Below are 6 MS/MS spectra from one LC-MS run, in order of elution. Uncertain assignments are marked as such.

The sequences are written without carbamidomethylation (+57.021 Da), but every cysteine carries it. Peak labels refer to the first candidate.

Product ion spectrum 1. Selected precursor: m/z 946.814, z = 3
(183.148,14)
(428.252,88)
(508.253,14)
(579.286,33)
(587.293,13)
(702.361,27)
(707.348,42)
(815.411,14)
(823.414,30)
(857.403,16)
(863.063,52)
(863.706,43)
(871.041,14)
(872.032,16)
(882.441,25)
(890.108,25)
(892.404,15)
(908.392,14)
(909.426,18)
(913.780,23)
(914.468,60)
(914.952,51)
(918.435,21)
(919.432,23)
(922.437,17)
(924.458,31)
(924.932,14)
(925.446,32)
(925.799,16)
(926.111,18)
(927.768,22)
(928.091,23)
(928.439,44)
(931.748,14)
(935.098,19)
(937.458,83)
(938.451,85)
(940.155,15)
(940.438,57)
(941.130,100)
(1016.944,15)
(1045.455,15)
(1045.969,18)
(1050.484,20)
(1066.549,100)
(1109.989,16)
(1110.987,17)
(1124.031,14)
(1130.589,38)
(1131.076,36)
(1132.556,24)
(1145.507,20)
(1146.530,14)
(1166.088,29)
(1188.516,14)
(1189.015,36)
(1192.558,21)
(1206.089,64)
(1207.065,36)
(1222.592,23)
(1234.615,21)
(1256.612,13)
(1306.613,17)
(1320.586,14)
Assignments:
428.252 y4
1234.615 y12
1066.549 y20^2
1130.589 y21^2
1166.088 y22^2
890.108 y25^3
508.253 b5
579.286 b6
707.348 b7
1132.556 b22^2
1206.089 b23^2
1124.031 b22-NH3^2
941.130 p-NH3^3
Assignment: VAAEHAQPSANLVCRSALETSAFPPSK
ID confidence: tentative, 60%
Runners-up: something unlisted, tentative, 40%
Measured neutral mass: 2837.420 Da

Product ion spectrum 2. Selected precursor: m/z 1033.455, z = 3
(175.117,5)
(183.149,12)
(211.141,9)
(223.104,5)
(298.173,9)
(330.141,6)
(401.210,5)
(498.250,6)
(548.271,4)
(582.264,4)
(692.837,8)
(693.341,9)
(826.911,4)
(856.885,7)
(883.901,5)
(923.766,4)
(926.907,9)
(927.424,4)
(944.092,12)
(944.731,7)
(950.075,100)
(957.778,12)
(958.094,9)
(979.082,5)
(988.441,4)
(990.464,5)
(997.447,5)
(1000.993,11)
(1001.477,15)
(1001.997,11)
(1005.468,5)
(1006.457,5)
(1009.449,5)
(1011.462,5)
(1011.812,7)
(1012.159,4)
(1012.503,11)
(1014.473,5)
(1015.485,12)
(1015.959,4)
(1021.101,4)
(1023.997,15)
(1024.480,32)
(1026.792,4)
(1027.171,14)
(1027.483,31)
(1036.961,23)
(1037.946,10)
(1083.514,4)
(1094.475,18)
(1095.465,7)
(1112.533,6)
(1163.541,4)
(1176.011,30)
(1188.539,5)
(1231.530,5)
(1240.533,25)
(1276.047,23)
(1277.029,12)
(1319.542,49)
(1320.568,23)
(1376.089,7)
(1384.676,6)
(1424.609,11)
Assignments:
175.117 y1
1163.541 y9
582.264 y9^2
926.907 y16^2
1036.961 y18^2
1094.475 y19^2
1176.011 y20^2
1240.533 y21^2
1276.047 y22^2
1319.542 y23^2
1376.089 y24^2
1424.609 y25^2
548.271 b5
1231.530 y21-H2O^2
330.141 b3-H2O
223.104 a2
Assignment: YSPLSAEYDGYSSEASIDEGNCIQRMR
ID confidence: fairly confident, 90%
Theoretical neutral mass: 3097.3393 Da; Cleavages seen: 11 of 26; Measured neutral mass: 3097.343 Da

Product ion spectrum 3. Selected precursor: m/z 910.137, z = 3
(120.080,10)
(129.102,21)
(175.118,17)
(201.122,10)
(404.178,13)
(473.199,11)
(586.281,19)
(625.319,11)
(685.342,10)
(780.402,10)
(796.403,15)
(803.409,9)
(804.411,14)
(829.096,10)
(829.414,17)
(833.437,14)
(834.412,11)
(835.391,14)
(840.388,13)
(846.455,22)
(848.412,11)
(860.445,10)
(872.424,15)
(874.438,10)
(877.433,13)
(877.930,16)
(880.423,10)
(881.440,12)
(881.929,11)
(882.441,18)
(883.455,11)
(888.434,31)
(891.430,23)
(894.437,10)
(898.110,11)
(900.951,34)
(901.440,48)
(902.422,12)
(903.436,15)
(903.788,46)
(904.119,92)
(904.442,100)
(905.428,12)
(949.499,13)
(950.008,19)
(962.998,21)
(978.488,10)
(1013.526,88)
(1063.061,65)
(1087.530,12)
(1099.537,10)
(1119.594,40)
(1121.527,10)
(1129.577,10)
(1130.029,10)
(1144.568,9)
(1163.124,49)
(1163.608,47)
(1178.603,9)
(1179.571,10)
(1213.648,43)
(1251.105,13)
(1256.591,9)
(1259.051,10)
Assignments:
833.437 y17^2
962.998 y19^2
1013.526 y20^2
1063.061 y21^2
1119.594 y22^2
1163.124 y23^2
1213.648 y24^2
404.178 b4
804.411 b8
949.499 b18^2
129.102 y1-H2O
473.199 b5-H2O
586.281 b6-H2O
685.342 b7-H2O
904.119 p-H2O^3
950.008 b18^2+i
Assignment: SSQTSLVTCVNGLRSPPLTGDLGGPSK
ID confidence: fairly confident, 90%
Theoretical neutral mass: 2727.3861 Da; Cleavages seen: 8 of 26; Measured neutral mass: 2727.389 Da

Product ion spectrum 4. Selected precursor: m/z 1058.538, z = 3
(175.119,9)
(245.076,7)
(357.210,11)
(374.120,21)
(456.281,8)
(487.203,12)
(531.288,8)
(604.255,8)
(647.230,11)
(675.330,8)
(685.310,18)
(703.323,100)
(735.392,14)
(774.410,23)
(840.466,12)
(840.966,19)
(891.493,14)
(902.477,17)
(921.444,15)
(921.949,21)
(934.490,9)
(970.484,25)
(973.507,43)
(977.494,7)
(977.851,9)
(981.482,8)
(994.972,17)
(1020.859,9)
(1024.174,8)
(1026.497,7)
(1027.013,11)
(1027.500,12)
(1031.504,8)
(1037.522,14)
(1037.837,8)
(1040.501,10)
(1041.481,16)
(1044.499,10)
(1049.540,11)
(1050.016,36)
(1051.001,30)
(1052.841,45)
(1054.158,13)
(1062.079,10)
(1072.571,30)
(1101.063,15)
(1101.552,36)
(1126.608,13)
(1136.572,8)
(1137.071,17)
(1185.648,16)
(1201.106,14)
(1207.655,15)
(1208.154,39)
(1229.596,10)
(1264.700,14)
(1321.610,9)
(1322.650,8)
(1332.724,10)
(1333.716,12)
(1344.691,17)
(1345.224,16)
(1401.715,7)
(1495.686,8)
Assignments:
175.119 y1
531.288 y4
774.410 y7
902.477 y8
973.507 y9
1072.571 y10
1185.648 y11
1332.724 y12
735.392 y13^2
840.466 y15^2
1207.655 y21^2
245.076 b2
374.120 b3
487.203 b4
647.230 b5
921.444 b15^2
994.972 b16^2
1101.063 b18^2
1136.572 b19^2
1052.841 p-NH3^3
840.966 y15^2+i
921.949 b15^2+i
1137.071 b19^2+i
1208.154 y21^2+i
1333.716 y12+i
Assignment: DEELCIYENKVTPLHFLVAQGSVEQVR
ID confidence: confident, 99%
Theoretical neutral mass: 3172.5863 Da; Cleavages seen: 15 of 26; Measured neutral mass: 3172.592 Da

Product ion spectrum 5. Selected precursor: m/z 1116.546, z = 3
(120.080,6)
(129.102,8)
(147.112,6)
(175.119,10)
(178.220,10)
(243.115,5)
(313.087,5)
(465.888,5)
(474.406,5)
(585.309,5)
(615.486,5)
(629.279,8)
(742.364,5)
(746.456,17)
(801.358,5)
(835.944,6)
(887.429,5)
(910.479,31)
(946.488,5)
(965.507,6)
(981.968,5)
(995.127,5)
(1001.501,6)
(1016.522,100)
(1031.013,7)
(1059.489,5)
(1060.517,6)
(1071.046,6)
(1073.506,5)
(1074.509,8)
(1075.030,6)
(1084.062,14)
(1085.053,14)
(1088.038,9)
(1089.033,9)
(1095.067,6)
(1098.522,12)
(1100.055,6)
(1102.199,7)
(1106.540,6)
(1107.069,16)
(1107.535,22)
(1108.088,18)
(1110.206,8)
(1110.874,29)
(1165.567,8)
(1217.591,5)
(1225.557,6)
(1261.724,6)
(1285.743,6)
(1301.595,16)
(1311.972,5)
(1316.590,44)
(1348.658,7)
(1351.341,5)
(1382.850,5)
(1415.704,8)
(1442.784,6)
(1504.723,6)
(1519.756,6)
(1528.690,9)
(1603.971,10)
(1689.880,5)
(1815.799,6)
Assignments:
175.119 y1
746.456 y6
1285.743 y11
910.479 y15^2
1016.522 y17^2
1316.590 b11
1528.690 b13
1301.595 b22^2
1504.723 b26-H2O^2
1110.874 p-NH3^3
120.080 immonium F
Assignment: SISLRSCYFSDPDCSMRPTLIDLLPTFR
ID confidence: tentative, 60%
Runners-up: something unlisted, tentative, 40%
Measured neutral mass: 3346.616 Da

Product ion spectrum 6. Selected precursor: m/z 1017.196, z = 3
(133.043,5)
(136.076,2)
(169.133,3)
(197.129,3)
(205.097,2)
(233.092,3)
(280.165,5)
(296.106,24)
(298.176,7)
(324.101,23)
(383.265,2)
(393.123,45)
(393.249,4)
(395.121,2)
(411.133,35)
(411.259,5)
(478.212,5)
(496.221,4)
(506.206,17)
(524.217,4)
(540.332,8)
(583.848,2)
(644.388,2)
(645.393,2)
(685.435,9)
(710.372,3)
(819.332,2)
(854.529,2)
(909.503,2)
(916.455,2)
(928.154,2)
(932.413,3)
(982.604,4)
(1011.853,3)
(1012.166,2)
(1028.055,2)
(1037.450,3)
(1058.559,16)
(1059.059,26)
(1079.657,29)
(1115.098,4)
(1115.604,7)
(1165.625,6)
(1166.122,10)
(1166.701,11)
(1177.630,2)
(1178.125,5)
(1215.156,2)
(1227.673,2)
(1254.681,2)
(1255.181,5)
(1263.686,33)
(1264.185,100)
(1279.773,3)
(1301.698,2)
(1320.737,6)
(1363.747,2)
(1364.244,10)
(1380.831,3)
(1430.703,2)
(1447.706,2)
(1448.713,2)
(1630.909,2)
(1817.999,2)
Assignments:
685.435 y6
982.604 y9
1079.657 y10
540.332 y10^2
583.848 y11^2
1279.773 y12
1380.831 y13
1630.909 y15
1058.559 y19^2
1115.098 y20^2
1165.625 y21^2
1215.156 y22^2
1263.686 y23^2
1363.747 y25^2
324.101 b2
411.133 b3
524.217 b4
1254.681 y23-H2O^2
1255.181 y23-NH3^2
393.123 b3-H2O
506.206 b4-H2O
916.455 b8-H2O
133.043 a1
296.106 a2
496.221 a4
169.133 internal-PV-CO
197.129 internal-PV
280.165 internal-SLP-H2O
298.176 internal-SLP
411.259 internal-LPVT
136.076 immonium Y
1059.059 y19^2+i
1115.604 y20^2+i
1166.122 y21^2+i
Assignment: CYSLPVTLPSDWSYTLSPPSLPTLARK
ID confidence: confident, 99%
Theoretical neutral mass: 3048.5630 Da; Cleavages seen: 14 of 26; Measured neutral mass: 3048.566 Da

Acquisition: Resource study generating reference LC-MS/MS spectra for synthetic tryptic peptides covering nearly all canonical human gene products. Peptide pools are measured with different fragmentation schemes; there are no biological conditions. Experimental condition: run type: standard. Precursor fragmentation: HCD. Material: synthetic peptides.